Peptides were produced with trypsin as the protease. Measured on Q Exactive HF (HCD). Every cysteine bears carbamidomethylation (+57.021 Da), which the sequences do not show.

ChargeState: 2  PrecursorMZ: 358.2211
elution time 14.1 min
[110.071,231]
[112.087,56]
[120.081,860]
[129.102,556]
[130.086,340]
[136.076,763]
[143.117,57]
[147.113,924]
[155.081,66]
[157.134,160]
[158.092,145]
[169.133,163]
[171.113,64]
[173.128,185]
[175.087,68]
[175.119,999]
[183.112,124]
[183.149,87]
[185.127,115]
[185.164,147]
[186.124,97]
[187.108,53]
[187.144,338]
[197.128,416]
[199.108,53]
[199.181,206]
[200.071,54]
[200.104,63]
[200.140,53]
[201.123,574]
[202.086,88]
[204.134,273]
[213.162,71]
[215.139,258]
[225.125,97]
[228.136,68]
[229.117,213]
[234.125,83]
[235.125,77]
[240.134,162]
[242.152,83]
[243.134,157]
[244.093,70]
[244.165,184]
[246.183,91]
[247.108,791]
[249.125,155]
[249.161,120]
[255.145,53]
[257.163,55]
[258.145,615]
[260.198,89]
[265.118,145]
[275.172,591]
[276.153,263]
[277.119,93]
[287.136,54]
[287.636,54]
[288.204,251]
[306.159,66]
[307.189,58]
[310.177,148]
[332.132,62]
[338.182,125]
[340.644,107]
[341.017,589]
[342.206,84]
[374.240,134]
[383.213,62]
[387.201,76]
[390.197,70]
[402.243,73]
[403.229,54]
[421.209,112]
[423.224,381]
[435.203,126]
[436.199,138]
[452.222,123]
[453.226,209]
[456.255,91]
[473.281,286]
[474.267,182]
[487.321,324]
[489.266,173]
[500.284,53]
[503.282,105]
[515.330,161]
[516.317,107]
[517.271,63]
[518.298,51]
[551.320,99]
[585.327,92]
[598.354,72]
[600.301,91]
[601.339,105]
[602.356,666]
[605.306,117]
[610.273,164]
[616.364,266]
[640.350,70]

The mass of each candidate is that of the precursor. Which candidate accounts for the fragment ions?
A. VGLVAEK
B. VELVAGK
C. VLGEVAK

B, sequence VELVAGK. How many b and y ions match? 3 for A, 9 for B and 4 for C.

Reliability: 99%
Fragment matches:
129.102  y1-H2O
130.086  y1-NH3
147.113  y1
186.124  y2-H2O
187.108  y2-NH3
201.123  a2
204.134  y2
229.117  b2
244.165  y5++
258.145  y3-NH3
275.172  y3
342.206  b3
374.240  y4
487.321  y5
551.320  b6-H2O
598.354  y6-H2O
616.364  y6